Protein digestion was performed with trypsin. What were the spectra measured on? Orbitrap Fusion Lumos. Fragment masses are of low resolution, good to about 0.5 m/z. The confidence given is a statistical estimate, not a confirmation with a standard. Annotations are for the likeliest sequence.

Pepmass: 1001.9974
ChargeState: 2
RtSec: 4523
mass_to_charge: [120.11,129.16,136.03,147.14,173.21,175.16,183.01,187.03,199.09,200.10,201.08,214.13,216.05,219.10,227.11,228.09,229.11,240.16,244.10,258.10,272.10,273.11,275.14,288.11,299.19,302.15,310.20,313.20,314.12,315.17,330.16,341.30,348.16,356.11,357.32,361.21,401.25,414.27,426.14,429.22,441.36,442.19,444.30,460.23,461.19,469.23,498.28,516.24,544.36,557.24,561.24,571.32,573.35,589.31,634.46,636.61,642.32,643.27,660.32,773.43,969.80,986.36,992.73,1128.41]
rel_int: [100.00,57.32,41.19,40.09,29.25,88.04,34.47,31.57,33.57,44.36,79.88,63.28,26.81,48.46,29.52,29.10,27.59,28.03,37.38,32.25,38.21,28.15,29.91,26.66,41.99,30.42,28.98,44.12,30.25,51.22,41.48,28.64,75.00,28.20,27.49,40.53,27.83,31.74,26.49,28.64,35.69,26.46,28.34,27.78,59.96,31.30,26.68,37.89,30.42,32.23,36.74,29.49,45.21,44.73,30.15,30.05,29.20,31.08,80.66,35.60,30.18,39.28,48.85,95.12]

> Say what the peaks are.
imm. F (120.11); y9 (1128.41); y5 or b6 (660.32); b2 (201.08); b3 (348.16); y3 (461.19); p-H2O^2 (992.73); y4 (589.31); b3-H2O (330.16); y1 (147.14); y8^2 (516.24); b5 (561.24); y6 (773.43); b6-NH3 or y5-NH3 (643.27); y2 (275.14); y4-H2O (571.32); a2 (173.21); b6-H2O or y5-H2O (642.32); b4-H2O (429.22); y3-NH3 (444.30)

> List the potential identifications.
EAFVNVNTPEELAQWQK
Conf.: 99%

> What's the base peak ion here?
For m/z 120.11, the assignment is imm. F: the immonium ion of phenylalanine.

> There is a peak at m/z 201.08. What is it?
The peak at m/z 201.08 is assigned to b2, which represents the first 2 residues (EA), charge 1+.